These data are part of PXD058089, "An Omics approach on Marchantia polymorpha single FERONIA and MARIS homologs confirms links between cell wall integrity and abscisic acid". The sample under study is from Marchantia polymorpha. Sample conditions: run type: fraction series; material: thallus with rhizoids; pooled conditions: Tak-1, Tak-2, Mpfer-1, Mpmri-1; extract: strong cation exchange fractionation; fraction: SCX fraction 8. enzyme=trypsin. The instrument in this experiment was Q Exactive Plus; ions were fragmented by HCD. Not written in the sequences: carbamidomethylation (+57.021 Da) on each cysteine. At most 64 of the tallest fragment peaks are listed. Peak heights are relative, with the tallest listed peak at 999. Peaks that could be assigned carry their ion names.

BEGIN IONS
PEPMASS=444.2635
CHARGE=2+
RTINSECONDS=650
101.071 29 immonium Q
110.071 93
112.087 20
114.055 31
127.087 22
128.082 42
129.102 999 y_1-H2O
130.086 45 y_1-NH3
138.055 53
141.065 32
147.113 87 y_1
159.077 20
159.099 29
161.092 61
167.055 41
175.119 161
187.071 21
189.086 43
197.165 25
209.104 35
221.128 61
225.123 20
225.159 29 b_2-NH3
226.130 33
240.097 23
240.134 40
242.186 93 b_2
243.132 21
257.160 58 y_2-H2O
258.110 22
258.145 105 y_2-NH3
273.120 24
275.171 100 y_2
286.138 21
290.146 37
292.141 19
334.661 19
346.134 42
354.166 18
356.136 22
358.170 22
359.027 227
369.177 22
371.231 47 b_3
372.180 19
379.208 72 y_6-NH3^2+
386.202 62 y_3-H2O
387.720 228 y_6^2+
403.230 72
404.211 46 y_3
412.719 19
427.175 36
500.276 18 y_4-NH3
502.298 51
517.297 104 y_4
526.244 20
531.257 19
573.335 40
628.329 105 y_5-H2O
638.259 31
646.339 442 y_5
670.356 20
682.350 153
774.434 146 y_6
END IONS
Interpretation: LKELEQK
Confidence: 65%
Next best: IKELEQK (prob. 30%)
Neutral mass: 886.512 Da